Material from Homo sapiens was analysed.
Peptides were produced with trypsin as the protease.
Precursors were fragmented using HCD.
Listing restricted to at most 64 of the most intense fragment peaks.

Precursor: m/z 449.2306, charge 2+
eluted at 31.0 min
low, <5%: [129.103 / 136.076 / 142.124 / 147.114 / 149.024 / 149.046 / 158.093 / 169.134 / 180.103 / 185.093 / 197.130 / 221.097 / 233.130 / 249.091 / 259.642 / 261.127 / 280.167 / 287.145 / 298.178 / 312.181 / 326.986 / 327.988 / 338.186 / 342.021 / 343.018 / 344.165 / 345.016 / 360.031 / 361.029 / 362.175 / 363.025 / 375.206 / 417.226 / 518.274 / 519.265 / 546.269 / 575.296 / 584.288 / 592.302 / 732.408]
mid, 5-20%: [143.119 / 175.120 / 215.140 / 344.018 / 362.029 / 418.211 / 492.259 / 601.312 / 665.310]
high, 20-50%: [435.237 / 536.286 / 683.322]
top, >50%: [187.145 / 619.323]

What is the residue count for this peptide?
The peptide is 7 residues long.

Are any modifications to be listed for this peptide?
Yes, as follows: oxidation on M3.

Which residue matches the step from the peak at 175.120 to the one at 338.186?
The residue matching the gap of 163.066 is tyrosine (Y), residue mass 163.063.

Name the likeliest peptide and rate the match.
1. TLM[+15.9949]TPYR 0.99

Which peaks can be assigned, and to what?
y1+ +R 175.120 | y2+ +Y 338.186 | y3+ +P 435.237 | y4+ +T 536.286 | y5+ +M[+15.9949] 683.322 | b2+ +TL 215.140 | b3+ +M[+15.9949] 362.175 | y1-NH3+ 158.093 | y3-H2O+ 417.226 | y3-NH3+ 418.211 | y4-H2O+ 518.274 | y4-H2O++ 259.642 | y5-CH4SO+ 619.323 | y5-H2O+ 665.310 | y6-CH4SO+ 732.408 | b2-H2O+ 197.130 | b3-CH4SO+ 298.178 | b3-H2O+ 344.165 | a2+ 187.145 | internal M[+15.9949]T-CO 221.097 | internal M[+15.9949]T 249.091 | internal LM[+15.9949] 261.127 | Y immonium 136.076